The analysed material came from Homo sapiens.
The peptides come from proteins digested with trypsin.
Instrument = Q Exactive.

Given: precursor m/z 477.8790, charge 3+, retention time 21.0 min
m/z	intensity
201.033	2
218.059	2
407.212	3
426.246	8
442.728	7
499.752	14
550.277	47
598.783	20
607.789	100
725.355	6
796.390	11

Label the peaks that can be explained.
426.25 [y(4)] | 407.21 [y(7) 2+ +AC[Carbamidomethyl]R] | 442.73 [y(8) 2+ +A] | 499.75 [y(9) 2+ +N] | 550.28 [y(10) 2+ +T] | 607.79 [y(11) 2+ +D] | 218.06 [b(2) +GC[Carbamidomethyl]] | 725.36 [y(6)-NH3] | 796.39 [y(7)-NH3] | 598.78 [y(11)-H2O 2+]

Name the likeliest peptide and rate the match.
GC[Carbamidomethyl]DTNAAC[Carbamidomethyl]RPGPR (confidence 99%)

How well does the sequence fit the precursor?
Theoretical m/z = 477.8787, thus error = +0.6 ppm.

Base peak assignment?
That's y(11) 2+ at m/z 607.789, in other words the last 11 residues (DTNAACRPGPR), charge 2+.